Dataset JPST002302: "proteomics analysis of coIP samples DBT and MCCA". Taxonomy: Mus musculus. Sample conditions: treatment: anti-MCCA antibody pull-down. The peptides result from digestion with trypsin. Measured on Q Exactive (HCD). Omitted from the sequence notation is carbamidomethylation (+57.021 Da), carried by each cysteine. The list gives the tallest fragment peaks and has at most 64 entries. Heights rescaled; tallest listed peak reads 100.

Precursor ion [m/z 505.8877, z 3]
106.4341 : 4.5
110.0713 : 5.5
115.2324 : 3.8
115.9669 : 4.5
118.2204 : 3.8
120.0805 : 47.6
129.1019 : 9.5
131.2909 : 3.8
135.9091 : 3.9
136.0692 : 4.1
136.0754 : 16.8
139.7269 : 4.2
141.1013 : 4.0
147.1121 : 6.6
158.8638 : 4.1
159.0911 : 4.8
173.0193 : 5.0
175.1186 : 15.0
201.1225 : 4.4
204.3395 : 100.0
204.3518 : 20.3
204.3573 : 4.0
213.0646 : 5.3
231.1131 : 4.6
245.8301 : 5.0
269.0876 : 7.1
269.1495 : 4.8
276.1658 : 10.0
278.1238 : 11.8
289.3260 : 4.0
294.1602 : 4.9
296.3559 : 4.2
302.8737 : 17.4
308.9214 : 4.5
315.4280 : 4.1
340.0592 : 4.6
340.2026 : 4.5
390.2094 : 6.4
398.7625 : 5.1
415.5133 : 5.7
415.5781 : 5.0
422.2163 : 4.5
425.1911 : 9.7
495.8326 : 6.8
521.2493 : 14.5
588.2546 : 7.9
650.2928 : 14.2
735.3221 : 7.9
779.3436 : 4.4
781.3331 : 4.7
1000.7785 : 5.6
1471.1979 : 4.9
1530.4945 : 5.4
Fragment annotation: 110.07 immonium H, 120.08 immonium F, 136.08 immonium Y, 175.12 y1, 276.17 y2, 278.12 b2, 390.21 y3, 425.19 b3, 521.25 y4, 588.25 b4, 650.29 y5, 735.32 b5, 781.33 y6
Call: [Delta:H(2)C(2)]-HNFYFMEMNTR (good, 85%); something else (speculative, 15%)
Mods: an acetaldehyde adduct on the N-terminus | Share of listed intensity explained: 35% | Bond coverage: 9 of 10 | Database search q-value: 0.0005 | Protein: Methylcrotonoyl-CoA carboxylase subunit alpha, mitochondrial (Mccc1, Q99MR8) | Residues: 325-335 | Taxon: Mus musculus | Order not shown by the fragments: H1-N2